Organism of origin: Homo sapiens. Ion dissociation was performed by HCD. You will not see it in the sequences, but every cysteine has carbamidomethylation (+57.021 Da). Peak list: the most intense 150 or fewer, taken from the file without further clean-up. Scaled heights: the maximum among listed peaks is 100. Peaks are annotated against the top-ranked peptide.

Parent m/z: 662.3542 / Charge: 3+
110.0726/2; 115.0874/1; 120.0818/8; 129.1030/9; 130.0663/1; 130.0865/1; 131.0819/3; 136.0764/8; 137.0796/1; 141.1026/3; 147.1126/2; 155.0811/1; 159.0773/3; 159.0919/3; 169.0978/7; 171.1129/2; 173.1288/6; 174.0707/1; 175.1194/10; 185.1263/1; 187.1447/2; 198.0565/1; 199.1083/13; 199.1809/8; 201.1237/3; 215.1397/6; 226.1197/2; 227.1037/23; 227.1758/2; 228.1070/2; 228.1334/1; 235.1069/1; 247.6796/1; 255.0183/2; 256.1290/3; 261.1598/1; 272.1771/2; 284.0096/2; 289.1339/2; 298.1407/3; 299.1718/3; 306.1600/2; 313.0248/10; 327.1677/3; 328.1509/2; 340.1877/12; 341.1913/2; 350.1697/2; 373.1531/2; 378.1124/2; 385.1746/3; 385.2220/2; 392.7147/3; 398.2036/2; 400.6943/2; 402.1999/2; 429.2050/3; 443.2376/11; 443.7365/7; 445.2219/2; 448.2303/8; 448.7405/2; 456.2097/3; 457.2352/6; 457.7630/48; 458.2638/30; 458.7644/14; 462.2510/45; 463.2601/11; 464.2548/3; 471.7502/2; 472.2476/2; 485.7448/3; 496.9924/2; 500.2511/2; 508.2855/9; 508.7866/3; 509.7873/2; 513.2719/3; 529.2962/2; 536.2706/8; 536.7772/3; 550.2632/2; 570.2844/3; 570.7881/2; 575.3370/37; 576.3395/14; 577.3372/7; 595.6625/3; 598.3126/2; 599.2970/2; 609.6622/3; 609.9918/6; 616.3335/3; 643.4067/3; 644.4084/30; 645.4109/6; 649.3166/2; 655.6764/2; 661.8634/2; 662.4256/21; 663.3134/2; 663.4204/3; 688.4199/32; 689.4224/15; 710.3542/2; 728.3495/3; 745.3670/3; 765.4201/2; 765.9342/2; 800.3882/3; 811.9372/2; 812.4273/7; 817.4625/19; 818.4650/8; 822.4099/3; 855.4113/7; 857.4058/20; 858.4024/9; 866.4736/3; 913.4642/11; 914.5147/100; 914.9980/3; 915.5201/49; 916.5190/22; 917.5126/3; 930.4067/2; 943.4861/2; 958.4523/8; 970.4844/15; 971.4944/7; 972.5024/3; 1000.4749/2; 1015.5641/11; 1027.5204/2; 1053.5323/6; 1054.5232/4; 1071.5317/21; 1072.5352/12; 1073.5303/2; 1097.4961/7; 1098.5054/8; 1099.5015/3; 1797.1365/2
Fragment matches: 175.12 [y1 +R], 306.16 [y2 +M], 462.25 [y4 +GV], 575.34 [y5 +L], 688.42 [y6 +L], 817.46 [y7 +E], 914.51 [y8 +P], 457.76 [y8²⁺], 1015.56 [y9 +T], 508.29 [y9²⁺], 765.42 [y14²⁺], 609.66 [y17³⁺ +PAE], 159.08 [b2 +TG], 256.13 [b3 +P], 327.17 [b4 +A], 456.21 [b5 +E], 857.41 [b9], 429.21 [b9²⁺], 970.48 [b10 +I], 485.74 [b10²⁺], 1071.53 [b11 +T], 536.27 [b11²⁺], 649.32 [b13²⁺ +PE], 289.13 [y2-NH3], 445.22 [y4-NH3], 710.35 [b8-H2O], 1053.53 [b11-H2O], 131.08 [a2], 228.13 [a3], 299.17 [a4], 141.10 [internal PA-CO], 155.08 [internal GP], 169.10 [internal PA], 171.11 [internal LG], 187.14 [internal IT-CO], 199.11 [internal TP], 199.18 [internal LL-CO], 215.14 [internal IT], 226.12 [internal GPA], 227.10 [internal PE], 227.18 [internal LL], 298.14 [internal PAE], 328.15 [internal TPE], 340.19 [internal PEL], 385.17 [internal PAES], 402.20 [internal ESKG], 513.27 [internal PAESK], 228.11 [internal PE+i], 341.19 [internal PEL+i], 458.26 [y8²⁺+i], 458.76 [y8²⁺+2i], 508.79 [y9²⁺+i], 536.78 [b11²⁺+i], 576.34 [y5+i], 609.99 [y17³⁺+i], 689.42 [y6+i], 818.47 [y7+i], 858.40 [b9+i], 915.52 [y8+i], 916.52 [y8+2i], 971.49 [b10+i], 972.50 [b10+2i], 1072.54 [b11+i], 1073.53 [b11+2i]
Suggested sequence: TGPAESKGEITPELLGVMR (high)
Chemical formula: C85H145N23O29S; Explained intensity: 69%; Cleavages seen: 13 of 18; Species: Homo sapiens; Order not shown by the fragments: T1-G2, S6-E9, G16-V17